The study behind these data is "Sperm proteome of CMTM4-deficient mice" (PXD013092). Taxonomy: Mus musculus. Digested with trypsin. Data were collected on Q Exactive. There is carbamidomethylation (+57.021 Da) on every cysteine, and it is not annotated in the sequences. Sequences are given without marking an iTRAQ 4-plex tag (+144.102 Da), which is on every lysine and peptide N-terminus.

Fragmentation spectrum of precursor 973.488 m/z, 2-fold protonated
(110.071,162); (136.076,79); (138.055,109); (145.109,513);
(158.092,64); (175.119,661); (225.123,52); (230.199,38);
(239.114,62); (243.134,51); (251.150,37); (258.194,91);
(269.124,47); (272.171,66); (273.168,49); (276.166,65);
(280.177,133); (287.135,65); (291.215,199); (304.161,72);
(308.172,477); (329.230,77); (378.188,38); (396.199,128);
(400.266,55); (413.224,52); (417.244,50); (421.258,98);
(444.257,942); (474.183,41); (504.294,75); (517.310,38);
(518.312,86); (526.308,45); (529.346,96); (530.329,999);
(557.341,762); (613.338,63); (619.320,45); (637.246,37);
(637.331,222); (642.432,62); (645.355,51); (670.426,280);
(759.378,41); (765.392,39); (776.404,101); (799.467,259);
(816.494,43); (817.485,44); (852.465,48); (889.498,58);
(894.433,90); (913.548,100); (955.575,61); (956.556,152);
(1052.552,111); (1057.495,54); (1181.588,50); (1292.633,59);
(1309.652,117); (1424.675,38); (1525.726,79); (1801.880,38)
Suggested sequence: YITDQEYIYSIHTR
Confidence: confident
Elemental formula: C86[13C]3H132N21[15N]O27; Monoisotopic mass: 1944.9703 Da; Intensity explained: 42%; Cleavages seen: 13 of 13; From protein: Epididymis-specific alpha-mannosidase (Man2b2, O54782); Species: Mus musculus; Residues whose order the peaks leave open: none
Peak labels: {"y1": 175.119, "cleaved tag": 145.109, "b1": 308.172, "b4": 637.331, "imm(H)": 110.071, "a1": 280.177, "y3-NH3": 396.199, "y10": 1309.652, "y8": 1052.552, "y6": 776.404, "b2": 421.258, "b6": 894.433, "y12": 1525.726, "imm(Y)": 136.076, "b3-H2O": 504.294, "y2": 276.166, "y1-NH3": 158.092, "y5": 613.338, "y10-NH3": 1292.633, "y7": 889.498, "b7": 1057.495, "y3": 413.224, "y9": 1181.588, "y4": 526.308, "b4-H2O": 619.320, "y6-NH3": 759.378, "internal-TDQE": 474.183, "b5": 765.392, "y11": 1424.675}